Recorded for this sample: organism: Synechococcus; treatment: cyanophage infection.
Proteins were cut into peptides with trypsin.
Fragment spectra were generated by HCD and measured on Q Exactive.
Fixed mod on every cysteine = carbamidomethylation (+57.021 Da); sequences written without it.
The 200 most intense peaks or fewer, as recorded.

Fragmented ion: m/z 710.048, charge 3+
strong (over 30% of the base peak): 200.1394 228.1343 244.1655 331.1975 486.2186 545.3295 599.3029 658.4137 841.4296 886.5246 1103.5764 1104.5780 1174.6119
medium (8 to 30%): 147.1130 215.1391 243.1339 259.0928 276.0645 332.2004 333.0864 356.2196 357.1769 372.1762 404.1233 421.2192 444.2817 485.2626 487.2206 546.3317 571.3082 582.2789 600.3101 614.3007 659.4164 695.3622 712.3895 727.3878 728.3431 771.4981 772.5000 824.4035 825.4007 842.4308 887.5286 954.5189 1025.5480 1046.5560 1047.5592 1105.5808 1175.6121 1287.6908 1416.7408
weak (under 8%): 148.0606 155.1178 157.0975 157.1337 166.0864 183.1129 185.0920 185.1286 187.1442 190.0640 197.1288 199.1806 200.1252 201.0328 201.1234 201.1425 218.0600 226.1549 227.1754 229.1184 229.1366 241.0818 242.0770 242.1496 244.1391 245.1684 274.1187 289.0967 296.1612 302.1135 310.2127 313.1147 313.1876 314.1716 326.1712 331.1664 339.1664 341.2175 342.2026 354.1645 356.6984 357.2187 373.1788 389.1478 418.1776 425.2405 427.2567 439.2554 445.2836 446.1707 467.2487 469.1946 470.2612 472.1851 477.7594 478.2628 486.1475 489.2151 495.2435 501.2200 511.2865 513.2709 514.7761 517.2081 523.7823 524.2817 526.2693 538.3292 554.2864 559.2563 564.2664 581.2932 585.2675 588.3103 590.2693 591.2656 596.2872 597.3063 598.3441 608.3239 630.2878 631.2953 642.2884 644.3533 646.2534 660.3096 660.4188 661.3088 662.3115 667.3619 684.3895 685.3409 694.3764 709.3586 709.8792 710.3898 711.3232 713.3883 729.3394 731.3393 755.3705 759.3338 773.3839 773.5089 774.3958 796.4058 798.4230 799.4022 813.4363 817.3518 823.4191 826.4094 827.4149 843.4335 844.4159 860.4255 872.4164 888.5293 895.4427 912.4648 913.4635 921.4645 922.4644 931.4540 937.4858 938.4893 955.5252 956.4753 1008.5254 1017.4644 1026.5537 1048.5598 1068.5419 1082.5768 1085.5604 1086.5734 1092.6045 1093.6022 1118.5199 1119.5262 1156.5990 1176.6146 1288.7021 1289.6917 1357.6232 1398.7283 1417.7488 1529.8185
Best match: no confident match
Precursor neutral mass: 2127.122 Da